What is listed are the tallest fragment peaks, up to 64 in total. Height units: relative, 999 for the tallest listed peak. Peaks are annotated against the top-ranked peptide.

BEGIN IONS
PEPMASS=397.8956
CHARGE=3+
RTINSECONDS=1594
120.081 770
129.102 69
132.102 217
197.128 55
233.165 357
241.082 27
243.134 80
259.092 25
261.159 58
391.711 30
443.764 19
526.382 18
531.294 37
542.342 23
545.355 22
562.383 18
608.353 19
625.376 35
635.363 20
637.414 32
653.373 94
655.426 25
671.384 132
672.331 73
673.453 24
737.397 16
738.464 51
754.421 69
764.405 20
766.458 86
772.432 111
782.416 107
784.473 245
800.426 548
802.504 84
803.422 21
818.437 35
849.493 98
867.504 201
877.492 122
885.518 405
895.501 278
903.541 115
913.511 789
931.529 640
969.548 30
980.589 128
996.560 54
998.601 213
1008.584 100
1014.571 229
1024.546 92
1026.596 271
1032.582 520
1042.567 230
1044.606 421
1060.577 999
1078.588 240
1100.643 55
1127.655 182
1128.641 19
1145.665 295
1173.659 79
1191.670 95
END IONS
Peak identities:
immonium F	120.08
y1	132.10
a2	233.17
internal EE-H2O	241.08
y2-H2O	243.13
internal EE	259.09
b2	261.16
internal LKRK	526.38
internal KRKE	542.34
b4	545.36
b5	673.45
b6-H2O	784.47
b6	802.50
y6	803.42
a7	903.54
b7	931.53
y8-H2O	1026.60
a8	1032.58
b8-H2O	1042.57
y8	1044.61
b8	1060.58
p	1191.67
Call: FLKRKEEEL
How sure: 0.99
Chemical formula: C54H90N14O16 | Explained intensity: 50% | Cleavages seen: 8 of 8 | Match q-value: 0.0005 | Taxon: Homo sapiens

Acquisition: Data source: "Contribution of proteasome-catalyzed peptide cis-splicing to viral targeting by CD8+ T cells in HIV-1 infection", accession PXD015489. The analysed material came from Homo sapiens. The spectra come from peptides that were not subjected to protease digestion. The data come from Orbitrap Fusion Lumos.